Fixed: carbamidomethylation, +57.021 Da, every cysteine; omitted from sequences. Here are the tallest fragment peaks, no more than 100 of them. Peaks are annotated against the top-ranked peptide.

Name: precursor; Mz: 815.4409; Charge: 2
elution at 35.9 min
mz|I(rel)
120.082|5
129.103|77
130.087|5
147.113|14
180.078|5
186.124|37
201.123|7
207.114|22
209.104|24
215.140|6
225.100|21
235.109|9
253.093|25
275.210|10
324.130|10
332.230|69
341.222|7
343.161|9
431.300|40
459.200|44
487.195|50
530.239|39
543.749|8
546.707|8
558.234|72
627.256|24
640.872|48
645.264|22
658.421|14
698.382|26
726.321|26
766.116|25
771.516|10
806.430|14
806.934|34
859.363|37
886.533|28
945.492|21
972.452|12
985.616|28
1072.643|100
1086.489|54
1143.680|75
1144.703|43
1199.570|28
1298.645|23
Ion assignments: imm(F) 120.08, y1-H2O 129.10, y1-NH3 130.09, y1 147.11, int GK 186.12, a2 207.11, int HA 209.10, int DH-CO 225.10, b2 235.11, int DH 253.09, y2 275.21, int DHA 324.13, y3 332.23, int INL 341.22, int DIN 343.16, y4 431.30, a4 459.20, b4 487.20, a5 530.24, b10++ 543.75, b5 558.23, b6-H2O 627.26, y12++ 640.87, b6 645.26, y6 658.42, y13++ 698.38, b7-H2O 726.32, y7 771.52, parent-H2O++ 806.43, parent-NH3++ 806.93, b8 859.36, y8 886.53, b9 972.45, y9 985.62, y10 1072.64, b10 1086.49, y11 1143.68, b11 1199.57, b12 1298.65
First choice: SFDHASVDINLVGKK - very high
Modified residues: none | Elemental formula: C72H116N20O23 | Calculated mass: 1628.8522 Da | Mass error: +9.2 ppm | Explained intensity: 91% | Backbone bonds with an ion: 13 of 14 | From protein: Large ribosomal subunit protein uL6 (rpl9, Q54XI5) | Residues: 37-51 | Protein's organism: Dictyostelium discoideum | Measured neutral mass: 1628.867 Da | Residues whose order the peaks leave open: S1-F2

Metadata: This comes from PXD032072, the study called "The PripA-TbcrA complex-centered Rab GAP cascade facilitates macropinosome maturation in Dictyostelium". Sample: Dictyostelium discoideum. The study identifies the PripA-TbcrA complex acting as a Rab GAP cascade during macropinosome maturation in Dictyostelium. Proteins bound to PripA-GFP were pulled down with anti-GFP beads, separated by SDS-PAGE, and each lane was cut into three slices for LC-MS/MS. The sample was digested using trypsin. MS instrument: Q Exactive | fragmentation: HCD.